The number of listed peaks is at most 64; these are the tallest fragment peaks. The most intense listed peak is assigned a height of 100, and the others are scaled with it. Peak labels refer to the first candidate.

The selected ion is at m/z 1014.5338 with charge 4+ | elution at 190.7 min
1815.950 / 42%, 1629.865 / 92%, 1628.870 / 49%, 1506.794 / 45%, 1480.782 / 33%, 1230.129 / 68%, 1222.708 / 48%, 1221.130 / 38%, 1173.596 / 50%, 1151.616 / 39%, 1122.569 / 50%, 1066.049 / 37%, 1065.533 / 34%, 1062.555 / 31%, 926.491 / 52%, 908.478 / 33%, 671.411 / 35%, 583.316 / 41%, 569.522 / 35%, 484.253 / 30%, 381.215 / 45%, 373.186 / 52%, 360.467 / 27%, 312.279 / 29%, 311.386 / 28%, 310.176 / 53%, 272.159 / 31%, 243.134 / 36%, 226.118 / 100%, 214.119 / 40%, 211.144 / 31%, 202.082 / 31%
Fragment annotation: 310.176 is y2+ +YK, 381.215 is y3+ +A, 1222.708 is y11+, 1628.870 is y14+ +YQD, 1065.533 is y18++, 1122.569 is y19++ +N, 1629.865 is y28++, 214.119 is b2+ +VN, 484.253 is b5+ +VGN, 583.316 is b6+ +V, 926.491 is b9+ +TLE, 1151.616 is b11+ +PQ, 1221.130 is y21-NH3++, 908.478 is b9-H2O+, 1480.782 is b14-H2O+, 202.082 is int(NS), 226.118 is int(PQ), 243.134 is int(LE), 272.159 is int(ITG), 373.186 is int(PQF)
Assignment: VNVGNVTLEPQFLSVLTNSDIWYQDITGRVTTLAYK
Estimated confidence: 0.90
Could also be: none in contention
Molecular formula: C184H288N46O57
Matched intensity: 67%
Bond coverage: 12 of 35
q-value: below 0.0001
From protein: Uncharacterized protein (CT1804, Q8KBI3)
Protein positions: 220-255
Neutral mass: 4054.106 Da

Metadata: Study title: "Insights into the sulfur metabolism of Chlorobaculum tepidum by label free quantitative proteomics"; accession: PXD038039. Sample source (organism): Chlorobaculum tepidum TLS. Conditions of this sample: material: whole cell lysate; time: 40 hours post incubation. enzyme=trypsin. These are HCD spectra.